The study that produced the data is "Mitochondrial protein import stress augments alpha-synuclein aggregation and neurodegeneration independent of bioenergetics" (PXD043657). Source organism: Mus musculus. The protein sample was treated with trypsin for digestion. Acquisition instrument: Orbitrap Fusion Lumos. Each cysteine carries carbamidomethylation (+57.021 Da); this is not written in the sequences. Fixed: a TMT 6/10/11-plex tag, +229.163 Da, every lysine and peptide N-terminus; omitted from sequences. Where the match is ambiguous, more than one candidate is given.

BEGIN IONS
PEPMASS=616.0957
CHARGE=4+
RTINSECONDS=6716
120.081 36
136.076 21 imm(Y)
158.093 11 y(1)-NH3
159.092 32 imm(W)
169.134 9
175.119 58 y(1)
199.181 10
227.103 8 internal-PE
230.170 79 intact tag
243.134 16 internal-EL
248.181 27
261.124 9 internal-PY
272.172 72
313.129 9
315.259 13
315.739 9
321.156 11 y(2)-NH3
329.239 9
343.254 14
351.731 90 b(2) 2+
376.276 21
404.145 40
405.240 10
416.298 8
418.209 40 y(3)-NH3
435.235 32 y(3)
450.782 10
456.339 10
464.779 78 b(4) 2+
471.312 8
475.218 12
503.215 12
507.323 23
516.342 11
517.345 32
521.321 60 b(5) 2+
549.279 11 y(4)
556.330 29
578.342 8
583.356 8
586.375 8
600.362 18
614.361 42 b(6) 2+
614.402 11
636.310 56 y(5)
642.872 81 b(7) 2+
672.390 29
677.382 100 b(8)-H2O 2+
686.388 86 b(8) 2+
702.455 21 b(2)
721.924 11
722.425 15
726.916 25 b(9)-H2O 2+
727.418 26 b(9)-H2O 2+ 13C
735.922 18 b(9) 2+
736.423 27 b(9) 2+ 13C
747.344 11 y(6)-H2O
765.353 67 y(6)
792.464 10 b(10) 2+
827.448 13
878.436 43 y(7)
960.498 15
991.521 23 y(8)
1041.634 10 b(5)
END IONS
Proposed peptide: KDPELWGSVLLESNPYR (very strong)
Molecular formula: C107[13C]8H179N25[15N]2O32 | Monoisotopic mass: 2460.3419 Da | Precursor mass error: +4.8 ppm | Explained intensity: 68% | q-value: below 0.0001 | Observed mass: 2460.354 Da | Order not fixed by the main ion series: K1-D2, P3-E4, P15-Y16